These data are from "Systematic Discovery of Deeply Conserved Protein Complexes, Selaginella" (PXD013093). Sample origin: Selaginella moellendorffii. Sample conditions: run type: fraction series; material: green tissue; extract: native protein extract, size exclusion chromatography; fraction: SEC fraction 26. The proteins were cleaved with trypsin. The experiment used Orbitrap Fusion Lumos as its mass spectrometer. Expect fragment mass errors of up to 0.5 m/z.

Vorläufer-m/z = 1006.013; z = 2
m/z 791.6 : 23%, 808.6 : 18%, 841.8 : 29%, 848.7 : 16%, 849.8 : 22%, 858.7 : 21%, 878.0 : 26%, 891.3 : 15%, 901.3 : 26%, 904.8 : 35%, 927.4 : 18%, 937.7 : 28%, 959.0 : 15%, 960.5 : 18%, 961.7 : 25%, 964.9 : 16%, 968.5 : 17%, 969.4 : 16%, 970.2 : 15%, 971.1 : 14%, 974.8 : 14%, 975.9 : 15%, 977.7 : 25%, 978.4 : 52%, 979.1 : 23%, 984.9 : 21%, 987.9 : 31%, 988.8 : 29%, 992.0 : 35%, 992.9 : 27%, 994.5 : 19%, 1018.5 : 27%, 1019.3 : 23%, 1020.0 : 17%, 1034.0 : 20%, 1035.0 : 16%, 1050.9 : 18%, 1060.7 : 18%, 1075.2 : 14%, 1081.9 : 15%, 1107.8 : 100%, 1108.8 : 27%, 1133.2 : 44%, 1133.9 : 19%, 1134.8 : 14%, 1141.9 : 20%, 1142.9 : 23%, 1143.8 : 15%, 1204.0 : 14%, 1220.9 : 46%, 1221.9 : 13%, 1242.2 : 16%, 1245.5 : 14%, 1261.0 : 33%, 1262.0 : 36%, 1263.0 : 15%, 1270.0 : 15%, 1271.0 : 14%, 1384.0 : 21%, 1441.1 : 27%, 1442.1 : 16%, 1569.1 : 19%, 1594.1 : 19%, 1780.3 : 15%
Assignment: MVVIGAGYIGLEM(ox)GSVWGR
Probability correct: 0.99
Mods: oxidation on M13
Formula: C90H143N23O25S2
Explained intensity: 32%
Observed mass: 2010.011 Da
Fragment matches:
m/z 791.6 : 23% "b8", 808.6 : 18% "y7", 841.8 : 29% "y16++", 848.7 : 16% "none", 849.8 : 22% "none", 858.7 : 21% "none", 878.0 : 26% "none", 891.3 : 15% "y17++", 901.3 : 26% "none", 904.8 : 35% "b9", 927.4 : 18% "none", 937.7 : 28% "y8", 959.0 : 15% "none", 960.5 : 18% "none", 961.7 : 25% "b10", 964.9 : 16% "none", 968.5 : 17% "none", 969.4 : 16% "none", 970.2 : 15% "none", 971.1 : 14% "none", 974.8 : 14% "none", 975.9 : 15% "none", 977.7 : 25% "none", 978.4 : 52% "none", 979.1 : 23% "none", 984.9 : 21% "none", 987.9 : 31% "none", 988.8 : 29% "none", 992.0 : 35% "none", 992.9 : 27% "none", 994.5 : 19% "none", 1018.5 : 27% "none", 1019.3 : 23% "none", 1020.0 : 17% "none", 1034.0 : 20% "none", 1035.0 : 16% "none", 1050.9 : 18% "none", 1060.7 : 18% "none", 1075.2 : 14% "none", 1081.9 : 15% "none", 1107.8 : 100% "y10", 1108.8 : 27% "y10 13C", 1133.2 : 44% "none", 1133.9 : 19% "none", 1134.8 : 14% "none", 1141.9 : 20% "none", 1142.9 : 23% "none", 1143.8 : 15% "none", 1204.0 : 14% "b12", 1220.9 : 46% "y11", 1221.9 : 13% "y11 13C", 1242.2 : 16% "none", 1245.5 : 14% "none", 1261.0 : 33% "none", 1262.0 : 36% "none", 1263.0 : 15% "none", 1270.0 : 15% "none", 1271.0 : 14% "none", 1384.0 : 21% "y12", 1441.1 : 27% "y13", 1442.1 : 16% "y13 13C", 1569.1 : 19% "y15", 1594.1 : 19% "b16", 1780.3 : 15% "none"